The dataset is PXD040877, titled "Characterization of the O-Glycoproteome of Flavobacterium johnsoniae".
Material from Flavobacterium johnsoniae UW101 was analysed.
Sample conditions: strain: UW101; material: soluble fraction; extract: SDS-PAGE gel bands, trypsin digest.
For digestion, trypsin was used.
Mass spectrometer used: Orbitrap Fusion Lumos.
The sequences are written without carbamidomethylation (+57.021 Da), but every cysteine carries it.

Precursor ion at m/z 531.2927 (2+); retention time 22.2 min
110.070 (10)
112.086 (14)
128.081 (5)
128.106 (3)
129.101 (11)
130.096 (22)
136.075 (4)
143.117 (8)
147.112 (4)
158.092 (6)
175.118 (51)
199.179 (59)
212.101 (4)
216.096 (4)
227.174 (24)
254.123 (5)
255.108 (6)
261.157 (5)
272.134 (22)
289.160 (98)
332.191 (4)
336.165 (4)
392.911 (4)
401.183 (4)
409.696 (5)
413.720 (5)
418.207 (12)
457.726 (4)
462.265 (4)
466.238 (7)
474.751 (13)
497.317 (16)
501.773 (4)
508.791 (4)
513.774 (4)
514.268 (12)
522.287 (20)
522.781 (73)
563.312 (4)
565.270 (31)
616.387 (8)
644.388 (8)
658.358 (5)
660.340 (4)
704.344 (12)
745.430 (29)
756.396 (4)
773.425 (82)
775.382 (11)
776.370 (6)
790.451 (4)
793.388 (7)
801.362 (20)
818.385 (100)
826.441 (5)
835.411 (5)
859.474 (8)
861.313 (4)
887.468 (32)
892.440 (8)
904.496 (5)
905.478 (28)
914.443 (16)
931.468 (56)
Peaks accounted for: {"175.118": "y1+", "289.160": "y2+", "565.270": "y4+", "835.411": "y6+", "474.751": "y7++", "227.174": "b2+", "497.317": "b4+", "644.388": "b5+", "773.425": "b6+", "887.468": "b7+", "158.092": "y1-NH3+", "272.134": "y2-NH3+", "704.344": "y5-NH3+", "818.385": "y6-NH3+", "409.696": "y6-NH3++", "931.468": "y7-NH3+", "466.238": "y7-NH3++", "756.396": "b6-NH3+", "199.179": "a2+", "616.387": "a5+", "745.430": "a6+", "859.474": "a7+", "522.287": "precursor-H2O++", "522.781": "precursor-NH3++", "112.086": "R-NH3 immonium"}
Peptide matches:
  ILNRFENR | secure, 99%
Theoretical neutral mass: 1060.5778 Da
Backbone bonds with an ion: 6 of 7
Source protein: Polysaccharide export protein (Fjoh_0353, A5FN31)
Protein's organism: Flavobacterium johnsoniae